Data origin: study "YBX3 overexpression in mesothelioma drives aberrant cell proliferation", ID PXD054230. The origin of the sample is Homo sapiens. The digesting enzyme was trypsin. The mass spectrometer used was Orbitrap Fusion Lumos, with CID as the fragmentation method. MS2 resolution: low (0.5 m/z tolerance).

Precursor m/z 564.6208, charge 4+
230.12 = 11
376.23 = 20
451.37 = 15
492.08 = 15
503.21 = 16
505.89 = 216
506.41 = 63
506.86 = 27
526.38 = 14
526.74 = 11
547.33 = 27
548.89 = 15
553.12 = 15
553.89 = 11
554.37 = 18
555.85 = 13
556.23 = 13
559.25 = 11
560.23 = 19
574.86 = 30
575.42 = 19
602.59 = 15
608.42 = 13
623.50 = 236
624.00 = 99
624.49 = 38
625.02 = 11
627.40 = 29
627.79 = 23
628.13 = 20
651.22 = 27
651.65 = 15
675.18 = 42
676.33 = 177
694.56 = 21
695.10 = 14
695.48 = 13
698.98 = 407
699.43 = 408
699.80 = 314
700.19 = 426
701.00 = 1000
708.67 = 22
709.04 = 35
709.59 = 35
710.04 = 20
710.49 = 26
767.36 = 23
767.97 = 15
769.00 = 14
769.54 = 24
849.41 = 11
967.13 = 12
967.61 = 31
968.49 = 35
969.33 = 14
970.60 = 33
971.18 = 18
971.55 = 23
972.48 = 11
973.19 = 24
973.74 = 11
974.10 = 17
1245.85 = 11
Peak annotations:
574.86  y5(2+)
623.50  y6(2+)
505.89  b4(2+)
Plausible peptides:
#1 (tmtpro)-ATTK(tmtpro)PPPAK(tmtpro)K(tmtpro) | 0.90
Theoretical neutral mass: 2254.4519 Da
Backbone bonds with an ion: 2 of 9
From protein: Nucleolar and coiled-body phosphoprotein 1 (NOLC1, Q14978)
Protein positions: 348-357
Residues the ladder does not order: A1-K4, P6-K10